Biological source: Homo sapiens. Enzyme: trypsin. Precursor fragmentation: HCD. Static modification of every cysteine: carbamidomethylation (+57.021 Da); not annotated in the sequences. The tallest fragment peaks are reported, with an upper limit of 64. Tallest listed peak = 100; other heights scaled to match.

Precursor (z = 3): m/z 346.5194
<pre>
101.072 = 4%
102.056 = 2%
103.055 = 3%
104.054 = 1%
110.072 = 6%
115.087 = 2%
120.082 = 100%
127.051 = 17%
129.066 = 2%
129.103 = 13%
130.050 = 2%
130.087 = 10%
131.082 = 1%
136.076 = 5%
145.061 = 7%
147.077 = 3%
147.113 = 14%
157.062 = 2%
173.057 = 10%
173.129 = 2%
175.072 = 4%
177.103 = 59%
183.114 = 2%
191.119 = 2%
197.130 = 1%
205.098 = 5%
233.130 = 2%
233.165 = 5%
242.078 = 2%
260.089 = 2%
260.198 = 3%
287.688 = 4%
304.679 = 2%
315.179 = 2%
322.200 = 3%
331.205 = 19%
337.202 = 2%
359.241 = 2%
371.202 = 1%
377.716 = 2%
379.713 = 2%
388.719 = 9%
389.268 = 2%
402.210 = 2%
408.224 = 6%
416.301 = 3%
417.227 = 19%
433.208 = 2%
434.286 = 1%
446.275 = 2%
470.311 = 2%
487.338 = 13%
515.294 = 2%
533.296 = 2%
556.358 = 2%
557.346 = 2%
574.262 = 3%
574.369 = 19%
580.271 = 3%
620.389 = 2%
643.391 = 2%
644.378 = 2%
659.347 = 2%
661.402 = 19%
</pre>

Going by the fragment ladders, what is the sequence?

The precursor appears at m/z 346.5194 with charge 3+; its neutral mass is 1036.536 Da.

y series, reading in from the C-terminus, initial value water plus a proton (19.018):
y1 147.113: +128.095 = K
y2 260.198: +113.085 = L/I
y3 416.301: +156.103 = R
y4 487.338: +71.037 = A
y5 574.369: +87.031 = S
y6 661.402: +87.033 = S
Last y ion to whole peptide (MH+): 376.14 = a gap that this step does not resolve

Reading, N- to C-terminus: (376.14 Da)SSARLK (unresolved stretches are given as masses). Any L could be I.

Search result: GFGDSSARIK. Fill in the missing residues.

376.14 Da is GFGD, whose residues add up to 376.138.
Peptide mass: 1036.530 Da (calculated).

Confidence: 99%
Ion assignments:
y1 +K: 147.113
y2 +I: 260.198
y3 +R: 416.301
y4 +A: 487.338
y5 +S: 574.369
y5^2: 287.688
y6 +S: 661.402
y6^2: 331.205
y7^2 +D: 388.719
y8^2 +G: 417.227
b2 +GF: 205.098
y1-H2O: 129.103
y1-NH3: 130.087
y4-NH3: 470.311
y5-H2O: 556.358
y5-NH3: 557.346
y6-H2O: 643.391
y6-NH3: 644.378
y6-H2O^2: 322.200
y7-H2O^2: 379.713
y8-H2O^2: 408.224
a2: 177.103
int. GD-CO: 145.061
int. SS-CO: 147.077
int. SS-H2O: 157.062
int. GD: 173.057
int. SS: 175.072
int. GDS-H2O: 242.078
int. GDS: 260.089
int. SAR: 315.179
int. SSAR: 402.210
immonium F: 120.082